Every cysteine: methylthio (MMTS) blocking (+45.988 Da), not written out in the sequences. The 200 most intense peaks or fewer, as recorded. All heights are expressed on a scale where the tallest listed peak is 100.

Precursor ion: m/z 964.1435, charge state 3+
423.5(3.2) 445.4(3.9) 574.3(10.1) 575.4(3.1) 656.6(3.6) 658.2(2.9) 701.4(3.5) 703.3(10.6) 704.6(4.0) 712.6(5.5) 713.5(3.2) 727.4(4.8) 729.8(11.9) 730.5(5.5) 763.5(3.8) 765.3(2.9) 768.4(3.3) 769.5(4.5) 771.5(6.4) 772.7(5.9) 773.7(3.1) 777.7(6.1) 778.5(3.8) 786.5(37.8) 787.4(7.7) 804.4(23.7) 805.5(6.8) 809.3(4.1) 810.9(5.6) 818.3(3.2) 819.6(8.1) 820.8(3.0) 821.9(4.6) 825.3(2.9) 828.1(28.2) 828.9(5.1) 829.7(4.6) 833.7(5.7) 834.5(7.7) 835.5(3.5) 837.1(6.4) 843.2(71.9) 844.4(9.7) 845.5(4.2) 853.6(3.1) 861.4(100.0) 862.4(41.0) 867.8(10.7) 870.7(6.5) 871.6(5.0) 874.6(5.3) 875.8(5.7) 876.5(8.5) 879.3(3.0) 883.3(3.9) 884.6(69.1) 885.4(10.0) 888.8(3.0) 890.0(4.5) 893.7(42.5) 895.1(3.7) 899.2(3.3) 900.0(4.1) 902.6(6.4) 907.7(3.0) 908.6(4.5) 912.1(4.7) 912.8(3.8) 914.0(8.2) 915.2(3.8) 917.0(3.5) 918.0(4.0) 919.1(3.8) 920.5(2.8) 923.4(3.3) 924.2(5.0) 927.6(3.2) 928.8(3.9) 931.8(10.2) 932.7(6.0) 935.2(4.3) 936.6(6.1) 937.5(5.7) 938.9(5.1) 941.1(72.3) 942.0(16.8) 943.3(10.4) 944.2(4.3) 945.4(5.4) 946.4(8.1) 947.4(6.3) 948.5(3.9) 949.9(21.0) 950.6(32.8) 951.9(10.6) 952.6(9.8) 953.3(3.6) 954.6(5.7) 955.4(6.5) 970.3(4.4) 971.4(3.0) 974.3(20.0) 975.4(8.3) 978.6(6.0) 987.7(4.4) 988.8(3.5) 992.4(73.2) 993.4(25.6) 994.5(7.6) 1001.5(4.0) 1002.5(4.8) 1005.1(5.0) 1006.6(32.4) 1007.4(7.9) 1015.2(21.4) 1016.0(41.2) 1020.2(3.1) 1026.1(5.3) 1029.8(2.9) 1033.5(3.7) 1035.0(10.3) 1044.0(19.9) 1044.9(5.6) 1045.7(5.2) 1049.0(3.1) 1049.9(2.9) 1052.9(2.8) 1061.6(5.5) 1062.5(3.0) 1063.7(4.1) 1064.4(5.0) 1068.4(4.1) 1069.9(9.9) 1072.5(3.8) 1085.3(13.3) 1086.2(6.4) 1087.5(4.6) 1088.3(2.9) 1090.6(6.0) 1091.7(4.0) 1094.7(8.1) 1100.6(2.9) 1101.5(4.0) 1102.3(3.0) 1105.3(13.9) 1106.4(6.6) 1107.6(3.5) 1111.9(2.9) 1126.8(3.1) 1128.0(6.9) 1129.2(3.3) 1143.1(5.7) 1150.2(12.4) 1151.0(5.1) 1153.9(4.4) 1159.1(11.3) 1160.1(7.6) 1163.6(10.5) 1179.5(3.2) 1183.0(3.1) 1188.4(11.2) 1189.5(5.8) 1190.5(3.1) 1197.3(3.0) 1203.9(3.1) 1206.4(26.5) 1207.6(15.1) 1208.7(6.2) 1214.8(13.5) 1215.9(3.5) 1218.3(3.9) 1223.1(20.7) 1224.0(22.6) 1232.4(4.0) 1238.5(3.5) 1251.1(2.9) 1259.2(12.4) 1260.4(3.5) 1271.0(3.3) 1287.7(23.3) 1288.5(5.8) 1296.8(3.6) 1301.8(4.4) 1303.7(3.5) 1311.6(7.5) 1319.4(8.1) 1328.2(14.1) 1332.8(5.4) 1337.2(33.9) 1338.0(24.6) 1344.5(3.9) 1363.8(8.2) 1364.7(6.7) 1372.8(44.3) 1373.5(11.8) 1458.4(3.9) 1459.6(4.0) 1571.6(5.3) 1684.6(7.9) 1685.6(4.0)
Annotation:
574.3,y5
703.3,y6
804.4,y7
861.4,y8
992.4,y9
1105.3,y10
1206.4,y11
1259.2,y22^2+
1100.6,b9
729.8,b12^2+
786.5,b13^2+
843.2,b14^2+
893.7,b15^2+
949.9,b16^2+
1016.0,b17^2+
1044.0,b18^2+
1094.7,b19^2+
1159.1,b20^2+
1224.0,b21^2+
1287.7,b22^2+
1337.2,b23^2+
1372.8,b24^2+
884.6,b15-H2O^2+
941.1,b16-H2O^2+
1006.6,b17-H2O^2+
1035.0,b18-H2O^2+
1150.2,b20-H2O^2+
1214.8,b21-H2O^2+
1328.2,b23-H2O^2+
1363.8,b24-H2O^2+
575.4,y5 isotope
805.5,y7 isotope
862.4,y8 isotope
993.4,y9 isotope
1106.4,y10 isotope
1207.6,y11 isotope
Candidate: ILFPDRNDEDQDLITIMGTEEQVAK (confident, 99%)
Elemental formula: C124H200N32O45S
Precursor error: +0.7 ppm
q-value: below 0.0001
Measured neutral mass: 2889.409 Da
Stretches of unproven order: I1-F3, P4-E9, D10-D12

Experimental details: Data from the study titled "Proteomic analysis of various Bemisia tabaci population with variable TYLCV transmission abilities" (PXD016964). Origin (species): Bemisia tabaci. Sample details: material: whole adult insects; medium: cotton seedlings. Protease used: trypsin. The data come from LTQ Orbitrap Velos. Expect fragment mass errors of up to 0.5 m/z.